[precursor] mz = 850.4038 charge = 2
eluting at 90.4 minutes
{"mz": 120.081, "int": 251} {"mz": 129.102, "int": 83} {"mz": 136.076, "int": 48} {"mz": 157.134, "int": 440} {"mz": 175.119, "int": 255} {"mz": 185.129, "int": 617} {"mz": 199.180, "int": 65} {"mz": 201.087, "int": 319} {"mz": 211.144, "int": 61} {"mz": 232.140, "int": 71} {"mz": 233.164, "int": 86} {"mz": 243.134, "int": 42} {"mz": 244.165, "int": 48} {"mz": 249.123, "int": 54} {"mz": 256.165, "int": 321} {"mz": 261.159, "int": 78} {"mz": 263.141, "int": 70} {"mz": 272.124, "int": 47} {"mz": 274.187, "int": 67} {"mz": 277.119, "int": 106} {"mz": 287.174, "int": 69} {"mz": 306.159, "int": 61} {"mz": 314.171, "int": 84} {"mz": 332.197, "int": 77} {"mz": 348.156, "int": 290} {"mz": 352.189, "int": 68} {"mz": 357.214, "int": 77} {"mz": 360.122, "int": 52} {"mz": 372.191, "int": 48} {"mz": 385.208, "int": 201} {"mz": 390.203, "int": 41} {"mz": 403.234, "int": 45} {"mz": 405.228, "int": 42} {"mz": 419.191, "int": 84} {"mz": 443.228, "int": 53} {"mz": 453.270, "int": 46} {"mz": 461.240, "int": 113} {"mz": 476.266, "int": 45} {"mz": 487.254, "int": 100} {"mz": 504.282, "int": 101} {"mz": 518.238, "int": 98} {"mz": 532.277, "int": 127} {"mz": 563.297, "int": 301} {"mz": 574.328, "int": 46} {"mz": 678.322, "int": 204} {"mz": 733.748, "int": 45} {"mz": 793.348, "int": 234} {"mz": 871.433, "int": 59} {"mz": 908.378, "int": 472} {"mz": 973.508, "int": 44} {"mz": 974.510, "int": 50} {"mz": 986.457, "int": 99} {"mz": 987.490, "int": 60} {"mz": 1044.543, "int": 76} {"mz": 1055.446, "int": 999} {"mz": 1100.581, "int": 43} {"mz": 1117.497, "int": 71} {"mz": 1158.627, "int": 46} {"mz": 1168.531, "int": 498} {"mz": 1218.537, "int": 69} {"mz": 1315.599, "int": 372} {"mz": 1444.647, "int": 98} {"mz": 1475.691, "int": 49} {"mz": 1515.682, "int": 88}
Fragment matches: 175.12 y1; 274.19 y2; 405.23 y3; 476.27 y4; 563.30 y5; 678.32 y6; 793.35 y7; 908.38 y8; 1055.45 y9; 1168.53 y10; 1315.60 y11; 1444.65 y12; 1515.68 y13; 185.13 b2; 256.17 b3; 385.21 b4; 532.28 b5; 157.13 a2; 357.21 a4; 504.28 a5; 201.09 int(AE); 233.16 int(FL-CO); 249.12 int(EF-CO); 261.16 int(FL); 277.12 int(EF); 314.17 int(LAE); 348.16 int(AEF); 372.19 int(EFL-H2O); 390.20 int(EFL); 461.24 int(LAEF); 120.08 immonium F
Rank 1: ALAEFLFDDDSAMVR - 0.99
Mods: none; Formula: C75H114N18O25S; Calculated monoisotopic mass: 1698.7923 Da; Share of listed intensity explained: 77%; Cleavages seen: 13 of 14; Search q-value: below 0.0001; Species: Myxococcus xanthus; Order not fixed by the main ion series: A1-L2

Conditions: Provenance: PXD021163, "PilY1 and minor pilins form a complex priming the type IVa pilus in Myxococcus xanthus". Biological source: Myxococcus xanthus DK 1622. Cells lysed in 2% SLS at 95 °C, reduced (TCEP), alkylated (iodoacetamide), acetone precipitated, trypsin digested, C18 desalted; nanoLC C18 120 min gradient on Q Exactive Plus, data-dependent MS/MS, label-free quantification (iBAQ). Experimental condition: strain: DK1622 derivative. Cleaved with trypsin.